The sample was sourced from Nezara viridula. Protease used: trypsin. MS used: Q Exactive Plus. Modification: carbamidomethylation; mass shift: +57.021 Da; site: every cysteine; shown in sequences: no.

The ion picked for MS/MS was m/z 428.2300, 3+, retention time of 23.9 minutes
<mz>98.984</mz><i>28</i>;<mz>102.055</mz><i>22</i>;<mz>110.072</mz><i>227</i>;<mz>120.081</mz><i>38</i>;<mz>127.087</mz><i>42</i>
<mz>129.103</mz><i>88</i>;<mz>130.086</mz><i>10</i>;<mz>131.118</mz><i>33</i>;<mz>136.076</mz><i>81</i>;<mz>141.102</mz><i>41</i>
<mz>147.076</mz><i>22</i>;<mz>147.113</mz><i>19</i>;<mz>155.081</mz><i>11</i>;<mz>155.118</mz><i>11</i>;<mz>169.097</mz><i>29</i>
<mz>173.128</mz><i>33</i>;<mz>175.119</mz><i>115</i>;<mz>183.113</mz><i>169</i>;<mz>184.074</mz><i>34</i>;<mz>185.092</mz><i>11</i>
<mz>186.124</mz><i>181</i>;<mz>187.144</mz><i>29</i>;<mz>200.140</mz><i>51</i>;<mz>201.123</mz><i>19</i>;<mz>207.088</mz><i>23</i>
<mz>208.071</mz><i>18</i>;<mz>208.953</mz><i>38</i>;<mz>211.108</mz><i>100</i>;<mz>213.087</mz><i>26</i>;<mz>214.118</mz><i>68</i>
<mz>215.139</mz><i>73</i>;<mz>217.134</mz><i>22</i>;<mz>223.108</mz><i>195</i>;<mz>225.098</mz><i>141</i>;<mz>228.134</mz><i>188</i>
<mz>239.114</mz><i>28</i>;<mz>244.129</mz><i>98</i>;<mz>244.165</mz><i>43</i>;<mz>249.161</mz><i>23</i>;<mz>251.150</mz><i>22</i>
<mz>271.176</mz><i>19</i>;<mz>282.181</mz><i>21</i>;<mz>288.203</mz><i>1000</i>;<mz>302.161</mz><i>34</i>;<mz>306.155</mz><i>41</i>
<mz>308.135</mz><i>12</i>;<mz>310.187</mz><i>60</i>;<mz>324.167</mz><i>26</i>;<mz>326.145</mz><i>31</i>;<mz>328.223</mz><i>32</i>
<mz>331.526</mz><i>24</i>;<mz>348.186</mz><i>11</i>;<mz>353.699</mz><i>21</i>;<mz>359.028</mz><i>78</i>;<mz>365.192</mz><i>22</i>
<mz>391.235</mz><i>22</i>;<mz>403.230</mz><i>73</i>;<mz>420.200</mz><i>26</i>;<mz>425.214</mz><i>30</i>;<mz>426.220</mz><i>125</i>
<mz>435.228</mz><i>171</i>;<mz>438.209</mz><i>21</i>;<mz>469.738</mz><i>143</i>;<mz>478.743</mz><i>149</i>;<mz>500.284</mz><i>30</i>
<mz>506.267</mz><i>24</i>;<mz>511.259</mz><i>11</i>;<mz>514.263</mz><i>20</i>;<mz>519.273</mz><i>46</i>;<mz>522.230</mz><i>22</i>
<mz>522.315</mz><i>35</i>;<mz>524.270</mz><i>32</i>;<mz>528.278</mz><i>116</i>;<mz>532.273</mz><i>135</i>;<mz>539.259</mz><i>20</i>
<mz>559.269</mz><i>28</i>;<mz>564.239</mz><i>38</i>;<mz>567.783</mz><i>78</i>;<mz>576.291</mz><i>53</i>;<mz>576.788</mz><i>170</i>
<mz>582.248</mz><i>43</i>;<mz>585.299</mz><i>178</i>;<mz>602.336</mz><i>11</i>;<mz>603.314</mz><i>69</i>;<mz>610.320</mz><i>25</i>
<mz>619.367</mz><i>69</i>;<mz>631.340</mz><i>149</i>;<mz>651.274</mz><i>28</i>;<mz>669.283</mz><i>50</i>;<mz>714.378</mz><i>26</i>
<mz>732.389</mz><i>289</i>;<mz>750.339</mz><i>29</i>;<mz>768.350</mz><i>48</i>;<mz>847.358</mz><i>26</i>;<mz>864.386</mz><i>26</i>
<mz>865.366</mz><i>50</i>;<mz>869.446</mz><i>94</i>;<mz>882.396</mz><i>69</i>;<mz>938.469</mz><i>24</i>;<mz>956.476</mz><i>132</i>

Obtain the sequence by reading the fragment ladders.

Precursor m/z 428.2300 at 3+ works out to 1281.668 Da neutral mass.

Reading the y ions from the C-terminus, with water plus a proton (19.018) as the start:
y1 175.119: +156.101 = R
y2 288.203: +113.084 = L/I
y3 403.230: +115.027 = D
y4 532.273: +129.043 = E
y5 631.340: +99.067 = V
y6 732.389: +101.049 = T
y7 869.446: +137.057 = H
y8 956.476: +87.030 = S
What is left from the last y ion to MH+: 326.20 = an unread stretch

What the steps support is <gap 326.20>SHTVEDLR; they leave the rest open. L = Leu or Ile.

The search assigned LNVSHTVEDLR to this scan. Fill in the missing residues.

LNV weighs 326.195, for the gap of 326.20.
Total: 1281.668 Da calculated, 1281.668 Da from the precursor.

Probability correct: 0.99
Interpreted peaks: immonium E (102.055) | immonium H (110.072) | internal-TV-CO (173.128) | y1 (175.119) | internal-TV-H2O (183.113) | internal-NV-CO (186.124) | a2 (200.140) | internal-TV (201.123) | internal-SH-H2O (207.088) | b2-NH3 (211.108) | internal-NV (214.118) | internal-SH (225.098) | b2 (228.134) | internal-HT (239.114) | y2-NH3 (271.176) | y2 (288.203) | internal-VSH-H2O (306.155) | internal-SHT-H2O (308.135) | internal-VSH (324.167) | internal-SHT (326.145) | y3 (403.230) | internal-VSHT (425.214) | y7-H2O 2+ (426.220) | y7 2+ (435.228) | internal-NVSH (438.209) | y8-H2O 2+ (469.738) | y8 2+ (478.743) | y4-H2O (514.263) | y9-H2O 2+ (519.273) | y9 2+ (528.278) | y4 (532.273) | y10-H2O 2+ (576.291) | y10-NH3 2+ (576.788) | y10 2+ (585.299) | y5 (631.340) | y6-H2O (714.378) | y6 (732.389) | y7 (869.446) | y8-H2O (938.469) | y8 (956.476)